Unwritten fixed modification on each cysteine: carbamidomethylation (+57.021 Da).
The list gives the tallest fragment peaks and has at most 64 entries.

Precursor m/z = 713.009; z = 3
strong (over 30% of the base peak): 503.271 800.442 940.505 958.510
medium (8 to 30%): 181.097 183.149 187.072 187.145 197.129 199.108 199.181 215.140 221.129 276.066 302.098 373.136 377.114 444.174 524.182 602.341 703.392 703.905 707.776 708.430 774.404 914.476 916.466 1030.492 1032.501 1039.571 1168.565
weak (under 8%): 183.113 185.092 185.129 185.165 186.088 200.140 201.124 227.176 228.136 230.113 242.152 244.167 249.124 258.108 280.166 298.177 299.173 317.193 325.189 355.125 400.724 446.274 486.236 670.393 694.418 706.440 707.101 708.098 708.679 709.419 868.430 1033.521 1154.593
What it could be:
- AADDAIFTCDVGTPTVWAAR (0.90)
Mods: only the fixed ones | Elemental formula: C93H141N25O31S | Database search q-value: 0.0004 | Specificity: one end was not made by the enzyme
Assignments: y3 317.19 | y4 503.27 | y5 602.34 | y6 703.39 | y7 800.44 | y7++ 400.72 | y9 958.51 | b3 258.11 | b4 373.14 | b5 444.17 | y9-H2O 940.51 | y10-H2O 1039.57 | y11-H2O 1154.59 | b4-H2O 355.13 | a3 230.11 | int. TP-H2O 181.10 | int. TV-H2O 183.11 | int. AI 185.13 | int. AD 187.07 | int. TP 199.11 | int. TV 201.12 | int. FT-CO 221.13 | int. FT 249.12 | int. CD 276.07 | int. PTV-H2O 280.17 | int. PTV 298.18 | int. ADD 302.10 | int. TCD 377.11 | int. FTCD 524.18

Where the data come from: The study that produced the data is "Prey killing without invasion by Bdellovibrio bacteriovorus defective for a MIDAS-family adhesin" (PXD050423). Experimental condition: organism: Escherichia coli prey with Bdellovibrio bacteriovorus predator; strain: B. bacteriovorus HD100 Δbd0875 on E. coli S17-1; material: empty bdelloplasts enriched by Percoll gradient; genotype: predator deletion of bd0875 (MIDAS adhesin). Protein cleavage by trypsin. Instrument: Q Exactive, HCD.